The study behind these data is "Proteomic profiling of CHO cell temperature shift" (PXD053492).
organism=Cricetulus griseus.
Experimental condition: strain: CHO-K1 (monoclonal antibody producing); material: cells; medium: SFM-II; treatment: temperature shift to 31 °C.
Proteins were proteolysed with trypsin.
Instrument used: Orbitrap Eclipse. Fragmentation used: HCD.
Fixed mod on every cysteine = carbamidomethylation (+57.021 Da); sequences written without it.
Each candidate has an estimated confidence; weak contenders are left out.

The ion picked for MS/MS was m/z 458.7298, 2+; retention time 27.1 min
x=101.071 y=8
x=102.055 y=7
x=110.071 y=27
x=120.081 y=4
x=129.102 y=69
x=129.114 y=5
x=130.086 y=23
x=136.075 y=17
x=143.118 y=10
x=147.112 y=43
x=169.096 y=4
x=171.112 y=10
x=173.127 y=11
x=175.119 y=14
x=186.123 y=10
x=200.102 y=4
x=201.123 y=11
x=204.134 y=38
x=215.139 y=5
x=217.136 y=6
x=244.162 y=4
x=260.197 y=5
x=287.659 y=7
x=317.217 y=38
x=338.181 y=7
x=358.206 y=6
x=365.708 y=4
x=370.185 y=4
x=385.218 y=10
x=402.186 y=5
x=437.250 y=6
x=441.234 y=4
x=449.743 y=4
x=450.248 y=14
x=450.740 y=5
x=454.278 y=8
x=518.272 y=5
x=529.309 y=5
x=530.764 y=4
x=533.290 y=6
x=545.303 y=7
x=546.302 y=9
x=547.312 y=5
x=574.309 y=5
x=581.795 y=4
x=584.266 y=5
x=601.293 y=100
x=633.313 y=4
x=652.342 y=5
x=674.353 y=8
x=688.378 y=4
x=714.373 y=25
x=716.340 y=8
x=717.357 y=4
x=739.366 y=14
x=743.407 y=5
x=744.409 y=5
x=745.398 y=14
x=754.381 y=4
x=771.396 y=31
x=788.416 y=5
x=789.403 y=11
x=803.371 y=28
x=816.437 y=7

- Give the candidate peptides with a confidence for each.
  ISDM(+15.99)GHLK
Conf.: 0.98

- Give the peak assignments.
  - y1, 147.11
- y2, 260.20
- y4, 454.28
- y6, 716.34
- y7, 803.37
- y7++, 402.19
- b2, 201.12
- y1-H2O, 129.10
- y1-NH3, 130.09
- y4-NH3, 437.25
- y6-CH4SO, 652.34
- a2, 173.13
- immonium H, 110.07
Apparently also in the isolation window: RIDTDLGK, charge 2, m/z 459.25; its peaks: y2 204.13, y3 317.22, b3 385.22, y5 533.29, b5 601.29, b6 714.37, b7 771.40